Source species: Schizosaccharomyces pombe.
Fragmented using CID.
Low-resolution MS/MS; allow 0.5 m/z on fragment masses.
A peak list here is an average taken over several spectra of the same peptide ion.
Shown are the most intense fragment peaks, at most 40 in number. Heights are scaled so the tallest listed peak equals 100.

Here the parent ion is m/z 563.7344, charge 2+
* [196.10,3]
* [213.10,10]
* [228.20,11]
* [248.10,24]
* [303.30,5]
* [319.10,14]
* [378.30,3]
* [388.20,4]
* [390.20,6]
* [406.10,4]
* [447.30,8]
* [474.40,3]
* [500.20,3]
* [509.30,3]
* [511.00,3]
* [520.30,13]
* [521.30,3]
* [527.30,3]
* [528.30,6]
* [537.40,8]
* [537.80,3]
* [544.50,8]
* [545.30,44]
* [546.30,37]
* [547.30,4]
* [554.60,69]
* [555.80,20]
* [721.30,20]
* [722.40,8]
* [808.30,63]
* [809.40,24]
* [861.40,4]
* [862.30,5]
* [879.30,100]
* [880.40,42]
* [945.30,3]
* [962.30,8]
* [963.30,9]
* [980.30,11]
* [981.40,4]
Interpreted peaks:
y3: 303.30
y4: 390.20
y5: 447.30
y7: 721.30
y8: 808.30
y9: 879.30
y10++: 520.30
b2: 248.10
b3: 319.10
b4: 406.10
b10: 980.30
y2-H2O: 228.20
y9-H2O: 861.40
y9-NH3: 862.30
b4-H2O: 388.20
b10-H2O: 962.30
b10-NH3: 963.30
parent-H2O++: 554.60
y7 isotope: 722.40
y8 isotope: 809.40
y9 isotope: 880.40
b10 isotope: 981.40
Likeliest peptide: SC[+57.0215]ASC[+57.0215]NGSGVK - 99%
Modified residues: carbamidomethylation on C2 and carbamidomethylation on C5; Share of listed intensity explained: 73%; Source protein: Mitochondrial protein import protein mas5 (mas5, O74752); Position in protein: 152-162; Species: Schizosaccharomyces pombe